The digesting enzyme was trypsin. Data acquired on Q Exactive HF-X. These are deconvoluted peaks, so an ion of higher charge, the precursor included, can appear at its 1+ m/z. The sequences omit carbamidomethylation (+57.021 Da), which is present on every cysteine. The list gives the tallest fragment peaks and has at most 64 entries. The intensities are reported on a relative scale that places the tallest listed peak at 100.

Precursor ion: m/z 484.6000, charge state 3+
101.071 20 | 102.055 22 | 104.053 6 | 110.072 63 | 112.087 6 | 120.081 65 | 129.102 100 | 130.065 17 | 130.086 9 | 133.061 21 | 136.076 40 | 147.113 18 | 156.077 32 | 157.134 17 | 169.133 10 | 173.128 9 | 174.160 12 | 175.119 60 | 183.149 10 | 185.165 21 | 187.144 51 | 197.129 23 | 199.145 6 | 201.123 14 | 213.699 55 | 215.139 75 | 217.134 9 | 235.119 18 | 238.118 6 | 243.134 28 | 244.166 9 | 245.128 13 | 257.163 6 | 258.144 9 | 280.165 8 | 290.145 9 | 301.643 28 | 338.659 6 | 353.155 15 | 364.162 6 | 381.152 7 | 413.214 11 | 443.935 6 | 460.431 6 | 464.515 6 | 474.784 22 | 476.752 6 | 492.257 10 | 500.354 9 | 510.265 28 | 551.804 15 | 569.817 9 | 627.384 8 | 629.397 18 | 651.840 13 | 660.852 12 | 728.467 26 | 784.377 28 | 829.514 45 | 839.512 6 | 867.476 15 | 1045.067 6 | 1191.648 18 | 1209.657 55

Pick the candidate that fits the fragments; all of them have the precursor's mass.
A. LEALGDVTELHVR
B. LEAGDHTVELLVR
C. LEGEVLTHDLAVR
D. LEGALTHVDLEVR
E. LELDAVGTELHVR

LEAGDHTVELLVR, listed as B. Matched b and y ion counts: 4 for A, 8 for B, 3 for C, 4 for D and 3 for E.

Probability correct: 0.99
Peak labels: 102.055 [immonium E], 110.072 [immonium H], 112.087 [immonium R-NH3], 175.119 [y1+], 215.139 [a2+], 243.134 [b2+], 257.163 [y2-NH3+], 381.152 [int. AGDH], 474.784 [y8-H2O++], 500.354 [y4+], 569.817 [y10++], 629.397 [y5+], 660.852 [y12-H2O++], 728.467 [y6+], 829.514 [y7+], 1191.648 [y11-H2O+], 1209.657 [y11+]